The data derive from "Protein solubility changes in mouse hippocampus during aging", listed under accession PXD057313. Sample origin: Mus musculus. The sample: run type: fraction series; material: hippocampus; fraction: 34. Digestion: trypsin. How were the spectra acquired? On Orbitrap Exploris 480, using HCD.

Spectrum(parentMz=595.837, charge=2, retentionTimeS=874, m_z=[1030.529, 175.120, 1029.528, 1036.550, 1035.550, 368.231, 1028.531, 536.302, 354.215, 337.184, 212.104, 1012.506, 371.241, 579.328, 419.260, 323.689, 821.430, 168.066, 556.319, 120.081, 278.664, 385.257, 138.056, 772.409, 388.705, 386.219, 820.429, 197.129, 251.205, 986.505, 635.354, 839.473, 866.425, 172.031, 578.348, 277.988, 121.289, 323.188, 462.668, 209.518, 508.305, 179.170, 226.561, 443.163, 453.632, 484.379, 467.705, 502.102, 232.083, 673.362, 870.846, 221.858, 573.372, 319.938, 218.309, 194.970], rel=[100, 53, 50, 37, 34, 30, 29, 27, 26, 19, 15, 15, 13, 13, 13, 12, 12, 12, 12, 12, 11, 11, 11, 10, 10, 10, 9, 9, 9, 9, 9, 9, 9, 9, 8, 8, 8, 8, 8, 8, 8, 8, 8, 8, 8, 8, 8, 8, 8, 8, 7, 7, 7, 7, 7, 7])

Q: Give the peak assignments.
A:
| m/z | ion |
|---|---|
| 175.120 | y1 |
| 354.215 | y3-NH3 |
| 371.241 | y3 |
| 419.260 | b1 |
| 556.319 | b2 |
| 635.354 | y5 |
| 772.409 | y6 |
| 820.429 | b4 |

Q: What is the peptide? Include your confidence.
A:
1. (tmtpro)-NHYTPVR	0.90

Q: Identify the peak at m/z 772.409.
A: The m/z 772.409 peak is y6, meaning the last 6 residues (HYTPVR), charge 1+.